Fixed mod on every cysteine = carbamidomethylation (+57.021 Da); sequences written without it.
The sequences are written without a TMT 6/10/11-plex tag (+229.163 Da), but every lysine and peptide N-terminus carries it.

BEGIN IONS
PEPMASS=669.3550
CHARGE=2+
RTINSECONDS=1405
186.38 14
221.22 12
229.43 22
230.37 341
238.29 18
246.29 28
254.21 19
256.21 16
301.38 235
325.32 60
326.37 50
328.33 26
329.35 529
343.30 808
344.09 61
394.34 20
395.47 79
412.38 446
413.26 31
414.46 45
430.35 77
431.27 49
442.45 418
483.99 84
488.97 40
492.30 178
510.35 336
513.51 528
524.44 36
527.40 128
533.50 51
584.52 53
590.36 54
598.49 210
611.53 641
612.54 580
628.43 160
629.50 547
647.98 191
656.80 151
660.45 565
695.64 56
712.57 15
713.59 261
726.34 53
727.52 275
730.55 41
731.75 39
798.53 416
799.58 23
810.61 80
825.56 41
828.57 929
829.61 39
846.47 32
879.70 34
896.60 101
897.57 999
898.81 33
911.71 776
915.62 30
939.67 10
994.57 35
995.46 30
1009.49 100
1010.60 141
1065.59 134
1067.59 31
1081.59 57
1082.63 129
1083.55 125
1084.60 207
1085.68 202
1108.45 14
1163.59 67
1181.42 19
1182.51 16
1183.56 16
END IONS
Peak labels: y2 = 246.29 | y3 = 343.30 | y4 = 510.35 | y6 = 726.34 | y7 = 825.56 | y8 = 896.60 | y9 = 1009.49 | b1 = 329.35 | b2 = 442.45 | b3 = 513.51 | b5 = 713.59 | b6 = 828.57 | b9 = 1163.59 | y3-H2O = 325.32 | y4-H3PO4 = 412.38 | y4-H2O = 492.30 | y5-H3PO4 = 527.40 | y6-H3PO4 = 628.43 | y7-H3PO4 = 727.52 | y8-H3PO4 = 798.53 | y9-H3PO4 = 911.71 | b5-H2O = 695.64 | b6-H2O = 810.61 | b7-H3PO4 = 897.57 | b8-H3PO4 = 994.57 | b9-H3PO4 = 1065.59 | a1 = 301.38 | a2 = 414.46 | a4 = 584.52 | precursor-H2O++ = 660.45 | y8-H3PO4 isotope = 799.58 | b6 isotope = 829.61
Plausible peptides: {"VLAVTDS[+79.9663]PAR": "99%"}
Mods: phosphorylation on S7 | Formula: C52[13C]4H98N14[15N]O20P | Precursor error: -0.0 ppm | Bonds covered: 9 of 9 | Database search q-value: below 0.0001 | Organism: Homo sapiens | Order taken from the database: none

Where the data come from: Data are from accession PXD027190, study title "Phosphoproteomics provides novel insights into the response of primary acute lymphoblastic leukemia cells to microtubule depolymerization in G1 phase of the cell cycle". Origin (species): Homo sapiens. Sample details: strain: ALL-5 primary acute lymphoblastic leukemia cells; material: cells (G1 phase, elutriated); health: acute lymphoblastic leukemia; medium: Iscove's Modified Dulbecco's Medium with supplements; extract: phosphopeptide enriched (TiO2 and Fe-NTA). For digestion, trypsin was used. These spectra were measured on Orbitrap Fusion Lumos. Fragment tolerance: 0.5 m/z.